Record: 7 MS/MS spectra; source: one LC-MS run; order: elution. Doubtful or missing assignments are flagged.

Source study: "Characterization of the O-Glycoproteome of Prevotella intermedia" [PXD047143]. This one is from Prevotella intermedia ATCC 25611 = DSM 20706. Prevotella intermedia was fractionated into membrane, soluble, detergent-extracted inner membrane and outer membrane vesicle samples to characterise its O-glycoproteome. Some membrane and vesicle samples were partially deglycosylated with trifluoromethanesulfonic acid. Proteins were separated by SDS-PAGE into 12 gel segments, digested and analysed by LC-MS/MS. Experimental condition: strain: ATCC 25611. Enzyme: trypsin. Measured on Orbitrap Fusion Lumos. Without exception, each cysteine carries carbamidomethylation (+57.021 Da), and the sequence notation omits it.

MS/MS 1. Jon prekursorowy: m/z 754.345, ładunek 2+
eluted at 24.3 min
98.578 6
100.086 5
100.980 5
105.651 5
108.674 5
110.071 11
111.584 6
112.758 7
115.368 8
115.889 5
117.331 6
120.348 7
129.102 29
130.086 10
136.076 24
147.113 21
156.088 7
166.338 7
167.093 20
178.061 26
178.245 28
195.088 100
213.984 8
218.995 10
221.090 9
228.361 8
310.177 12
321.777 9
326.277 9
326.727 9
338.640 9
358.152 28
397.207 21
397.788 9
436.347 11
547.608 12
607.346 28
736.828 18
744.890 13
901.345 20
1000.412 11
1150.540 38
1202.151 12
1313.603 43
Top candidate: GHYTN(-nh3)SGSNPLSYK
Match probability: 20%
Not ruled out: GHYTNSGSN(-nh3)PLSYK 20%
Assigned peaks (top candidate): 110.07 immonium H; 129.10 y1-H2O; 130.09 y1-NH3; 136.08 immonium Y; 147.11 y1; 167.09 a2; 195.09 b2; 310.18 y2; 358.15 b3; 397.21 y3; 607.35 y5; 901.35 b9; 1150.54 y11; 1313.60 y12

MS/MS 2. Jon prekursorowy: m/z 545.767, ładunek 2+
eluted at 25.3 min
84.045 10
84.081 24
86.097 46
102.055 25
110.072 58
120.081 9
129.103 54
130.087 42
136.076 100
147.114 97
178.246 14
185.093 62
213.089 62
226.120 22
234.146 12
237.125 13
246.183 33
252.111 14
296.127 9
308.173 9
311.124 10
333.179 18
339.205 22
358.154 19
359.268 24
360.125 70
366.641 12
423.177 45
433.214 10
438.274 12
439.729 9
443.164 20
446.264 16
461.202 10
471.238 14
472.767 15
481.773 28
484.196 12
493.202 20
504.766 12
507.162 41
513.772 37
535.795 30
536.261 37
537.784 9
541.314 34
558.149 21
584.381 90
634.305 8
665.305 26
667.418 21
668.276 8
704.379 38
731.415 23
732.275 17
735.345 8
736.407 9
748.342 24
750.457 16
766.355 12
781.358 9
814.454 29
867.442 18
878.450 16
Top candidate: (ac)-ADMM(ox)PQLVK
Match probability: 90%
Not ruled out: none close
Matched intensity: 41%
Stretches of unproven order: A1-M3, P5-Q6
Assigned peaks: 84.05 immonium Q-NH3; 84.08 immonium K-NH3; 86.10 immonium L/I; 129.10 y1-H2O; 130.09 y1-NH3; 147.11 y1; 246.18 y2; 339.21 int(PQL); 359.27 y3; 360.13 b3; 438.27 int(PQLV); 443.16 b4-CH4SO; 507.16 b4; 513.77 parent-CH4SO++; 584.38 y5; 667.42 y6-CH4SO; 668.28 b6-CH4SO; 731.42 y6; 732.28 b6; 781.36 b7-CH4SO

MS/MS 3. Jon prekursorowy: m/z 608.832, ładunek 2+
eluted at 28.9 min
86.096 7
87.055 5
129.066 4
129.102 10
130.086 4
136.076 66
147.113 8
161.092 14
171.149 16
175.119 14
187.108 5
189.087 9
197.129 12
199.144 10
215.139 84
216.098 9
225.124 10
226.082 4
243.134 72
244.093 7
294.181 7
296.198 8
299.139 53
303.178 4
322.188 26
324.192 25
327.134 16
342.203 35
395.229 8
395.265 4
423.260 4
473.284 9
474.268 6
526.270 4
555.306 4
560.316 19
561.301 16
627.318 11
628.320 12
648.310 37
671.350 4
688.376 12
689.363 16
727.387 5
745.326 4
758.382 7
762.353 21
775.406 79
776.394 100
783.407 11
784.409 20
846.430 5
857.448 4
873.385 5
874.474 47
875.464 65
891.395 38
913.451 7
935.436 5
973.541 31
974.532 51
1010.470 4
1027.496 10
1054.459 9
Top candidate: EIVVSQ(deam)SGIQR
Match probability: 85%
Not ruled out: EIVVSQSGIQR selected as M+1 10%
Matched intensity: 45%
Stretches of unproven order: E1-I2, G8-I9
Assigned peaks (top candidate): 86.10 immonium L/I; 171.15 int(VV-CO); 175.12 y1; 187.11 int(VS); 199.14 int(VV); 215.14 a2; 225.12 b2-H2O; 243.13 b2; 303.18 y2; 324.19 b3-H2O; 342.20 b3; 423.26 b4-H2O; 473.28 y4; 560.32 y5; 671.35 y6-H2O; 689.36 y6; 758.38 y7-H2O; 776.39 y7; 857.45 y8-H2O; 875.46 y8; 974.53 y9

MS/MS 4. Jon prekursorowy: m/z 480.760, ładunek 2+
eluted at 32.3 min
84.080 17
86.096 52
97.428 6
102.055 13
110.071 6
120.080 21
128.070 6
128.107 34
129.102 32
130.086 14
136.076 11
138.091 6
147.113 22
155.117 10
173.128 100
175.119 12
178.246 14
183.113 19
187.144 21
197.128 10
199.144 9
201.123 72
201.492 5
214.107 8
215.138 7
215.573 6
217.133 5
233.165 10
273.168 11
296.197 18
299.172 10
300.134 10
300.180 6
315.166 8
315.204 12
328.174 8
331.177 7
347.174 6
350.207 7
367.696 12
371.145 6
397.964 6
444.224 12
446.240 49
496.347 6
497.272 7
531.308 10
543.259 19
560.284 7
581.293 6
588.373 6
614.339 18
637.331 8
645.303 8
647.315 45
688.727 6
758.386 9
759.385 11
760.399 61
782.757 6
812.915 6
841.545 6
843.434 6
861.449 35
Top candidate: VTLSNPW(ox)K
Match probability: 75%
Not ruled out: none close
Assigned peaks: 84.08 immonium K-NH3; 86.10 immonium L/I; 129.10 y1-H2O; 130.09 y1-NH3; 147.11 y1; 173.13 a2; 183.11 b2-H2O; 187.14 int(TL-CO); 197.13 int(TL-H2O); 201.12 b2; 215.14 int(TL); 296.20 b3-H2O; 300.13 int(PW(ox)); 315.17 int(LSN); 331.18 y2-H2O; 446.24 y3; 497.27 b5-H2O; 543.26 y4-NH3; 560.28 y4; 647.32 y5; 760.40 y6; 843.43 y7-H2O; 861.45 y7

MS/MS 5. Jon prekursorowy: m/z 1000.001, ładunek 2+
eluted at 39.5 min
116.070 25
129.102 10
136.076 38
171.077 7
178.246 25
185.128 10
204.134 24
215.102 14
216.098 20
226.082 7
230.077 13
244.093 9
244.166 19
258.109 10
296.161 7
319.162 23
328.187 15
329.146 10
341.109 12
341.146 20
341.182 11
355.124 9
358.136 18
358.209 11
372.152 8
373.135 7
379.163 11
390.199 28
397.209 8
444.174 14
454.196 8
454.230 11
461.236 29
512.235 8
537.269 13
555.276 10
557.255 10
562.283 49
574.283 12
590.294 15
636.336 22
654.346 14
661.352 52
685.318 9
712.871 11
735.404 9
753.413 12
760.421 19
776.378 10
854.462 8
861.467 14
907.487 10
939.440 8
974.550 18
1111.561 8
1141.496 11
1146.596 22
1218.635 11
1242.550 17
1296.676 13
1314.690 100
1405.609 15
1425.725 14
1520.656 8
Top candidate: LAE(me)NDQPAGDLTVVTAADGK
Match probability: 85%
Not ruled out: none close
Matched intensity: 61%
Stretches of unproven order: L1-A2, N4-D5, P7-A8, G9-D10, G19-K20
Assigned peaks: 129.10 y1-H2O; 185.13 b2; 204.13 y2; 215.10 int(AE(me)); 216.10 int(DQ-CO); 230.08 int(ND); 244.09 int(DQ); 258.11 int(E(me)N); 319.16 y3; 328.19 b3; 329.15 int(AE(me)N); 341.15 int(DQP); 355.12 int(E(me)ND-H2O); 358.14 int(NDQ); 373.14 int(E(me)ND); 390.20 y4; 444.17 int(AE(me)ND); 454.23 int(PAGDL); 461.24 y5; 555.28 int(PAGDLT); 557.26 b5; 562.28 y6; 661.35 y7; 685.32 b6; 712.87 y15-H2O++; 760.42 y8; 861.47 y9; 974.55 y10; 1146.60 y12; 1296.68 y14-H2O; 1314.69 y14; 1425.73 y15-NH3

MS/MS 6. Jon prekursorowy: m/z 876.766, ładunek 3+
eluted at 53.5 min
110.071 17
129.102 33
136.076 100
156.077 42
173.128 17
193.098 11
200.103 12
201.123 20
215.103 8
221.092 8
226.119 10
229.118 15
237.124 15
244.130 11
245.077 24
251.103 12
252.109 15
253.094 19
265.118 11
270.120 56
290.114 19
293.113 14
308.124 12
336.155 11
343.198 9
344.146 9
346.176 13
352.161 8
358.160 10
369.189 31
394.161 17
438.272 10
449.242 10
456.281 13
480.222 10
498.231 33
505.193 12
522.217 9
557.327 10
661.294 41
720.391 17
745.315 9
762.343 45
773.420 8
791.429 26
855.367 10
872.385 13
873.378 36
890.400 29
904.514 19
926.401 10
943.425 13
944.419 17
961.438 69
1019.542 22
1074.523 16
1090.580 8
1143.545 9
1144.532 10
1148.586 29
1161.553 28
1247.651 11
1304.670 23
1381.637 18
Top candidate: VDKLTYALDEVGYSIAQTYEVNH
Match probability: 99%
Not ruled out: none close
Matched intensity: 92%
Stretches of unproven order: V1-D2
Assigned peaks: 110.07 immonium H; 136.08 immonium Y; 156.08 y1; 173.13 int(SI-CO); 193.10 int(GY-CO); 200.10 int(AQ); 201.12 int(SI); 215.10 b2; 221.09 int(GY); 229.12 int(LD); 237.12 int(TY-CO); 244.13 int(DK); 245.08 int(DE); 251.10 int(YS); 252.11 y2-H2O; 253.09 y2-NH3; 265.12 int(TY); 270.12 y2; 290.11 int(GYS-H2O); 293.11 int(YE); 308.12 int(GYS); 336.16 int(TYA); 343.20 b3; 344.15 int(DEV); 352.16 y3-NH3; 358.16 int(LDE); 369.19 y3; 394.16 int(TYE); 438.27 b4-H2O; 449.24 int(LTYA); 456.28 b4; 480.22 y4-H2O; 498.23 y4; 522.22 int(QTYE); 557.33 b5; 661.29 y5; 720.39 b6; 745.32 y6-NH3; 762.34 y6; 773.42 b7-H2O; 791.43 b7; 872.39 y7-H2O; 873.38 y7-NH3; 890.40 y7; 904.51 b8; 943.43 y8-H2O; 944.42 y8-NH3; 961.44 y8; 1019.54 b9; 1074.52 y9; 1143.55 y20++; 1144.53 y10-NH3; 1148.59 b10; 1161.55 y10; 1247.65 b11; 1304.67 b12; 1381.64 y12

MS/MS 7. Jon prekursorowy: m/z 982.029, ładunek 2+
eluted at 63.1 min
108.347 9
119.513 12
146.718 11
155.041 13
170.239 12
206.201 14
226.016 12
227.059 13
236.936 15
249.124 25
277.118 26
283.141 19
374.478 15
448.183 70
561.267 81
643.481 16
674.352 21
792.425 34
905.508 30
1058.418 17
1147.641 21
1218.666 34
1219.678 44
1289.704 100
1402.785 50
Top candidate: (+26)-SYGNLLAAELLTSSLQTR
Match probability: 40%
Not ruled out: none close
Assigned peaks: 249.12 a2; 277.12 b2; 448.18 b4; 561.27 b5; 674.35 b6; 792.43 y7; 905.51 y8; 1147.64 y10; 1218.67 y11; 1219.68 y11 13C; 1289.70 y12; 1402.79 y13